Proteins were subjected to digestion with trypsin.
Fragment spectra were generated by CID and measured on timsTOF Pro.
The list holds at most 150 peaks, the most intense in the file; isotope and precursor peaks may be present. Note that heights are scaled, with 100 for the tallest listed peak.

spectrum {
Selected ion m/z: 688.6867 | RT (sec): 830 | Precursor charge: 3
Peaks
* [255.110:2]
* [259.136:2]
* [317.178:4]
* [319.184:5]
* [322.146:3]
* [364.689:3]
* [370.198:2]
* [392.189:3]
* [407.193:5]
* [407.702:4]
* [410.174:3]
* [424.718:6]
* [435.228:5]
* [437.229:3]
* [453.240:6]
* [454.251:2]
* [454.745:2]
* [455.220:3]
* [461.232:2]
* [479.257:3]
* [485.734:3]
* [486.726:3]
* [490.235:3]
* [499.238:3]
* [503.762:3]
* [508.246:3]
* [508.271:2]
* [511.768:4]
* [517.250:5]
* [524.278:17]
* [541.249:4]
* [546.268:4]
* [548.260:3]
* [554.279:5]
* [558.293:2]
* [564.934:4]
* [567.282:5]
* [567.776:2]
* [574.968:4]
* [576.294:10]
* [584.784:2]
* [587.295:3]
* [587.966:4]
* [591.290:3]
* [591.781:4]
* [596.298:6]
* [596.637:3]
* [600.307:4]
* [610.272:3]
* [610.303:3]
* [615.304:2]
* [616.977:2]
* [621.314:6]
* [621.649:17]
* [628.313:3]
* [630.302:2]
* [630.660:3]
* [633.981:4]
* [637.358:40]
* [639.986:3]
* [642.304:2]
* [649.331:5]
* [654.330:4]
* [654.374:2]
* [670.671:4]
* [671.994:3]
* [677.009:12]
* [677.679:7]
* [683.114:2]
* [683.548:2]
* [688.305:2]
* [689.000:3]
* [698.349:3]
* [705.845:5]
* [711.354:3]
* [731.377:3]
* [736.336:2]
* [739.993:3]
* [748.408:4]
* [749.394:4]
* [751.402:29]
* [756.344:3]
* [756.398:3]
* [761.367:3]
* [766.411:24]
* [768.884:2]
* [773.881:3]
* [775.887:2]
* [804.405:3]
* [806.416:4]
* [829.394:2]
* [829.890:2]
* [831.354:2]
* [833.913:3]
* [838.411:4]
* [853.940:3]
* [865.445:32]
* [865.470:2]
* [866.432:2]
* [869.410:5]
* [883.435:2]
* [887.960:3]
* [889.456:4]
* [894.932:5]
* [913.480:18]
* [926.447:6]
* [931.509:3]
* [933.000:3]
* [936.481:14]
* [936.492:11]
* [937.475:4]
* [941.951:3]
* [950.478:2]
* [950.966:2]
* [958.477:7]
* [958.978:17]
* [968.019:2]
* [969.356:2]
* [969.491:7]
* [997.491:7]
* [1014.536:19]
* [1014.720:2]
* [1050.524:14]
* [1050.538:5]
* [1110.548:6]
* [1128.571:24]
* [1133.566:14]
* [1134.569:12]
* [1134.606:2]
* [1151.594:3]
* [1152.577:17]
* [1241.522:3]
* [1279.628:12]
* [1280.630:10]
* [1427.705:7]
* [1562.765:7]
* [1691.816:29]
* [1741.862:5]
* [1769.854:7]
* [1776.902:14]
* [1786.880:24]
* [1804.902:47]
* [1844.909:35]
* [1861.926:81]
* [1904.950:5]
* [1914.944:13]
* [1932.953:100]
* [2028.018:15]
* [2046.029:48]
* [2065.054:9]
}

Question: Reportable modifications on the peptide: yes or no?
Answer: The answer is no.

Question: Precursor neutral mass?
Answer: 2063.038 Da, from (m/z − 1.00728) × 3.

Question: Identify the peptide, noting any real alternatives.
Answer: THTIAINNANTFQHQLGAL, 0.99

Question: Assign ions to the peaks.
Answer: b18 1932.953; b17 1861.926; b16 1804.902; b6 637.358; b17-NH3 1844.909; b8 865.445; b15 1691.816; b7 751.402; b16-H2O 1786.880; y7 766.411; y10 1128.571; y9 1014.536; y8 913.480; b5 524.278; b11-H2O 1133.566; a16 1776.902; b18-H2O 1914.944; b11-H2O isotope 1134.569; b9 936.492; b11++ 576.294; y9-NH3 997.491; b18-NH3++ 958.477; y13 1427.705; y10-H2O 1110.548; b4 453.240; b8-NH3++ 424.718; b6++ 319.184; b11-H2O++ 567.282; b10-NH3++ 517.250; b10 1050.538; y13-NH3++ 705.845; a18 1904.950; b4-H2O 435.228; y7-NH3 749.394; y11++ 600.307; internal FQHQ 541.249; y15++ 806.416; b11 1151.594; b14-NH3++ 773.881; y16-H2O++ 853.940; b3-H2O 322.146; b11-NH3++ 567.776

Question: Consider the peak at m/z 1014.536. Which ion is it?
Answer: What appears at m/z 1014.536 is y9, namely the last 9 residues (TFQHQLGAL), charge 1+.

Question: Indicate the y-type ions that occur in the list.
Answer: y7, y8, y9, y10, y11, y13 and y15.

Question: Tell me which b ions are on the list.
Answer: b4, b5, b6, b7, b8, b9, b10, b11, b15, b16, b17 and b18.